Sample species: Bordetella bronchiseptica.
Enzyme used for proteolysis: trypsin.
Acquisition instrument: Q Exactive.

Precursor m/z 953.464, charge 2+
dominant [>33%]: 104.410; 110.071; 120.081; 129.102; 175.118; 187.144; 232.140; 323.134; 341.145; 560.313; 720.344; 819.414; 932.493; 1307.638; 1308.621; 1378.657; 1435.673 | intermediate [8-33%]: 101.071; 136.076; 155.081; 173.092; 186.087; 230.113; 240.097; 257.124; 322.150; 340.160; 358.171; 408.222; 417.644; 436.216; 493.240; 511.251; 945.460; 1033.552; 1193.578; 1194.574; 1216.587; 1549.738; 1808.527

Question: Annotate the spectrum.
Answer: y1 +R (175.118) | y2 +G (232.140) | y6 (560.313) | y7 +C[Carbamidomethyl] (720.344) | y8 +V (819.414) | y9 +I (932.493) | y10 +T (1033.552) | y11 +C[Carbamidomethyl] (1193.578) | y13 +AN (1378.657) | y14 +G (1435.673) | b2 +QG (186.087) | b3 +A (257.124) | b4 +T (358.171) | b3-NH3 (240.097) | b4-H2O (340.160) | b4-NH3 (341.145) | b6-NH3 (511.251) | a1 (101.071) | int. AT-H2O (155.081) | int. AT (173.092) | int. GAT (230.113) | y11 isotope (1194.574)

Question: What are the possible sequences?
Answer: {"QGATLGANC[Carbamidomethyl]TIVC[Carbamidomethyl]GATVGR": "99%"}

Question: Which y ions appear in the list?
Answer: y1, y2, y6, y7, y8, y9, y10, y11, y13 and y14.

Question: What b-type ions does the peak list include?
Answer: b2, b3 and b4.